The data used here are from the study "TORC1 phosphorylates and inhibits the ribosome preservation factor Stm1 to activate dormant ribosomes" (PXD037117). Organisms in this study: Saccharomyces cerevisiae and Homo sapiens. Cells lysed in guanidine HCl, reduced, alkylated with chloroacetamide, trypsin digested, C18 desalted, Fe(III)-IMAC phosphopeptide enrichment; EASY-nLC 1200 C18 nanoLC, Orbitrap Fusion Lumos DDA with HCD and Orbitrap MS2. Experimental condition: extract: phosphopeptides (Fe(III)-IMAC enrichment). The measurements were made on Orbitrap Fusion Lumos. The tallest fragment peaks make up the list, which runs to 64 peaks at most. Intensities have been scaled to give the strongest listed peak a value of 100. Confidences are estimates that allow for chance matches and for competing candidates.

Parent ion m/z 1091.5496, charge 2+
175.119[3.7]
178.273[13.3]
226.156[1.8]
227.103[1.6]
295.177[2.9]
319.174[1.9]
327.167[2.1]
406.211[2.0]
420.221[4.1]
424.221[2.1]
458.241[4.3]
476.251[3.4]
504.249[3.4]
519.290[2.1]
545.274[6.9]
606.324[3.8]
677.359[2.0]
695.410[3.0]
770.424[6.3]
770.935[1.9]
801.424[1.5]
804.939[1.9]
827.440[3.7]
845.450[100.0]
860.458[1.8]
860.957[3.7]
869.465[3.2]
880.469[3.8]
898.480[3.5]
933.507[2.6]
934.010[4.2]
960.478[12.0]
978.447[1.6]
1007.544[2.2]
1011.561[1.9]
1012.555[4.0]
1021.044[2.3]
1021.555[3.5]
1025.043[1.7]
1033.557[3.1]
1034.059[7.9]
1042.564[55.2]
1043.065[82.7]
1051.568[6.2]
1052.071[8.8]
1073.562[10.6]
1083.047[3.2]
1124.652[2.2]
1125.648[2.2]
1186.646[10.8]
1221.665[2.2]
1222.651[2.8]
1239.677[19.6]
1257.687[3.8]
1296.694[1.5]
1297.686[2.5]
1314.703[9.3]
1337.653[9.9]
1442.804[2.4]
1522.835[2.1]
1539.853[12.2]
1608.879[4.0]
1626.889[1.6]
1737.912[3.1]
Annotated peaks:
ion	m/z
y1 +R	175.119
y3 +GS	319.174
y4 +T	420.221
y5 +V	519.290
y6 +S	606.324
y7 +A	677.359
y9 +PA	845.450
y10 +D	960.478
y11 +L	1073.562
y12 +I	1186.646
y13 +Q	1314.703
y14 +K	1442.804
y15 +P	1539.853
y15^2+	770.424
b4	476.251
b11	1337.653
y9-18	827.440
y13-18	1296.694
y13-17	1297.686
y15-17	1522.835
y16-98	1608.879
y16-98^2+	804.939
y17-98	1737.912
y17-98^2+	869.465
y18-98^2+	933.507
b4-18	458.241
b5-98	545.274
b8-98	898.480
b8-18	978.447
b9-98	1011.561
b10-98	1124.652
b11-98	1239.677
parent-98^2+	1042.564
parent-17^2+	1083.047
internal-PK	226.156
internal-PAAS	327.167
internal-PKQILD	695.410
y15^2+ isotope	770.935
y18-98^2+ isotope	934.010
parent-98^2+ isotope	1043.065
b10-98 isotope	1125.648
Candidate: AFKES[Phospho]PKQILDPAASVTGSR
Match confidence: 0.99
Modifications: phosphorylation on S5 | Calculated mass: 2181.0831 Da | Error: +0.7 ppm | Bonds covered: 14 of 19 | Neutral mass: 2181.085 Da